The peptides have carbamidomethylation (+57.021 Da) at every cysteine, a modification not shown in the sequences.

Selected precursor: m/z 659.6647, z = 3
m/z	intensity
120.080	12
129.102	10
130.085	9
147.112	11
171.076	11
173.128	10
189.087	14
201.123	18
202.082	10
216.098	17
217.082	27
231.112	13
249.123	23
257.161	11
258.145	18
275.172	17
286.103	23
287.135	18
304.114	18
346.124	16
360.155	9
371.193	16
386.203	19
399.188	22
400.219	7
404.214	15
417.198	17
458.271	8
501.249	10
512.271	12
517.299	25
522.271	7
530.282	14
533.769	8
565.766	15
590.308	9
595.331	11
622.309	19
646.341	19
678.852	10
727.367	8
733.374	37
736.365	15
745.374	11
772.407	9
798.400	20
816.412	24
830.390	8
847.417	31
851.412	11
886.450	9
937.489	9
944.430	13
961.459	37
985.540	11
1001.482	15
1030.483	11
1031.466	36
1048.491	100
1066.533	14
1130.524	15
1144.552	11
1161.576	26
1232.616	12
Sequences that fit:
  TDSLLSQALSNNSELEQK 99%
PTMs: none; Calculated monoisotopic mass: 1975.9698 Da; Precursor error: +1.2 ppm; Bonds covered: 15 of 17; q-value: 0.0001; Taxon: Pisum sativum; Neutral mass: 1975.972 Da
Marked peaks: {"129.102": "y1-H2O", "130.085": "y1-NH3", "147.112": "y1", "173.128": "int(SL-CO)", "189.087": "a2", "201.123": "int(SL)", "202.082": "int(SN)", "216.098": "int(SQ)", "217.082": "b2", "257.161": "y2-H2O", "258.145": "y2-NH3", "275.172": "y2", "286.103": "b3-H2O", "287.135": "int(SQA)", "304.114": "b3", "371.193": "int(LEQ)", "386.203": "y3-H2O", "399.188": "b4-H2O", "400.219": "int(LSQA)", "404.214": "y3", "417.198": "b4", "512.271": "b5-H2O", "517.299": "y4", "530.282": "b5", "646.341": "y5", "727.367": "b7-H2O", "733.374": "y6", "745.374": "b7", "798.400": "b8-H2O", "816.412": "b8", "830.390": "y7-NH3", "847.417": "y7", "944.430": "y8-NH3", "961.459": "y8", "1030.483": "y9-H2O", "1031.466": "y9-NH3", "1048.491": "y9", "1144.552": "y10-NH3", "1161.576": "y10", "1232.616": "y11"}

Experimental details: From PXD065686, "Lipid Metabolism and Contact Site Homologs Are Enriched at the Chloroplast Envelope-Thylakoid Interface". The sample material stems from Lathyrus oleraceus. Experimental condition: material: chloroplast membrane fraction; extract: sucrose gradient membrane fraction, in-gel tryptic digest. Digestion enzyme: trypsin. The peptides were measured on Orbitrap Eclipse.